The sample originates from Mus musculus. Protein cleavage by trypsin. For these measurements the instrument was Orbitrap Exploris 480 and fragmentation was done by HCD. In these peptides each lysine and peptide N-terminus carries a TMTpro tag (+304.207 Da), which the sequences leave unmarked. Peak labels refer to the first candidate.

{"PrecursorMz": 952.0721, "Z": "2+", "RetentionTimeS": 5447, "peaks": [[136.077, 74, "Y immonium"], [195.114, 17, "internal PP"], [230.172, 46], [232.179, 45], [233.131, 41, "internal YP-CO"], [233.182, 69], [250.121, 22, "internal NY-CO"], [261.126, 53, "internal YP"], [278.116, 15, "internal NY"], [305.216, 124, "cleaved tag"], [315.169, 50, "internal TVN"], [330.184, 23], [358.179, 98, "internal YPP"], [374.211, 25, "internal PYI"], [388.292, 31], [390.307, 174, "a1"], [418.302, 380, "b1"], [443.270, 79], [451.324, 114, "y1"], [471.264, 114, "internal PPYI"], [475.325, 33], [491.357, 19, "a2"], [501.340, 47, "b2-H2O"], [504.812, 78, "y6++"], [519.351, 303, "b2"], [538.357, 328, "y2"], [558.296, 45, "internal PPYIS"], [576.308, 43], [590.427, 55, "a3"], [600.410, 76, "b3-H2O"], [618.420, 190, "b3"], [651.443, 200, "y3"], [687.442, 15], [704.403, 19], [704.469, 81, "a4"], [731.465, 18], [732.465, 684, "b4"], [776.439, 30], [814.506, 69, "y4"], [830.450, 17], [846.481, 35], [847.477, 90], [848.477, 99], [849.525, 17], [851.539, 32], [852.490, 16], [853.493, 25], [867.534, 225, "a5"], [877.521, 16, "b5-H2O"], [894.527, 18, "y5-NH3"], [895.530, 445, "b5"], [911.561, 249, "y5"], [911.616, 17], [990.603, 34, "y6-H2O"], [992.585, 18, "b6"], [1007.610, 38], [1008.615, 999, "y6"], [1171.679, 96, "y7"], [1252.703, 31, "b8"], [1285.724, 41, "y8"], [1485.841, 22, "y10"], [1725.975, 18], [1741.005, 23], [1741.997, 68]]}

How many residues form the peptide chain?
It contains 11 residues.

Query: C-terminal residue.
Lysine, written K.

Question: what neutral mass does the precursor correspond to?
Using (m/z − 1.00728) × 2, the mass is 1902.130 Da.

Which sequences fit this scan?
ITVNYPPYISK (confidence 0.99)

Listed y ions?
y1, y2, y3, y4, y5, y6, y7, y8 and y10.

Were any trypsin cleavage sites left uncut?
Zero missed sites.

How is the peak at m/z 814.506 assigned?
m/z 814.506 corresponds to y4, i.e. the last 4 residues (YISK), charge 1+.

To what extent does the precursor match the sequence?
Calculation gives m/z 952.0629, hence an error of +9.7 ppm.